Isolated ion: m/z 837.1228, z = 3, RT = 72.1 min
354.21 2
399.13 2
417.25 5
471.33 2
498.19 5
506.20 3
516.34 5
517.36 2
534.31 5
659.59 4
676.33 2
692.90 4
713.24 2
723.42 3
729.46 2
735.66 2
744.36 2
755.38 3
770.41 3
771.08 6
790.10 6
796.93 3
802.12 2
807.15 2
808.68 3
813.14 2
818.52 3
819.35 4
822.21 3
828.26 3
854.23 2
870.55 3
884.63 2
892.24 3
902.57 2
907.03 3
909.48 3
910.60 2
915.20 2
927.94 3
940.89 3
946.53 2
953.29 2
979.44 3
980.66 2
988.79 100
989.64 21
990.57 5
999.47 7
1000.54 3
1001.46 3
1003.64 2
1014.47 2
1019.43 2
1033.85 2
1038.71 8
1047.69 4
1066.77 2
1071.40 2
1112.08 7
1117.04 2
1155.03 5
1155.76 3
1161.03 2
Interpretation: SLSFVPGNDAEMSKHPGLVLILGK, 0.90
Theoretical neutral mass: 2508.3410 Da | Share of listed intensity explained: 39% | Bond coverage: 2 of 23 | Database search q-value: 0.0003 | From protein: AT-rich interactive domain-containing protein 1B (ARID1B, Q8NFD5) | Neutral mass: 2508.347 Da | Residues whose order the peaks leave open: S1-V5, P6-H15, P16-K24
Peak labels: b4-H2O = 417.25; b5-H2O = 516.34; b5-H2O isotope = 517.36; b5 = 534.31; y9 = 909.48; y9 isotope = 910.60; y19++ = 988.79

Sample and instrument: In terms of species, the sample is from Homo sapiens. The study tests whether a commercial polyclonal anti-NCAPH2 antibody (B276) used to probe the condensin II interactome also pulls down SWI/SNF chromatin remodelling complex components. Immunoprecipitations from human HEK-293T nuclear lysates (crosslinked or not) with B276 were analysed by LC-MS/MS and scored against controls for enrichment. Conditions of this sample: extract: on-bead tryptic digest of immunoprecipitate; method: Orbitrap Fusion Lumos, 50 cm C18 column. The digestion used trypsin. The peptide ions were fragmented by CID. Low-resolution MS/MS; allow 0.5 m/z on fragment masses.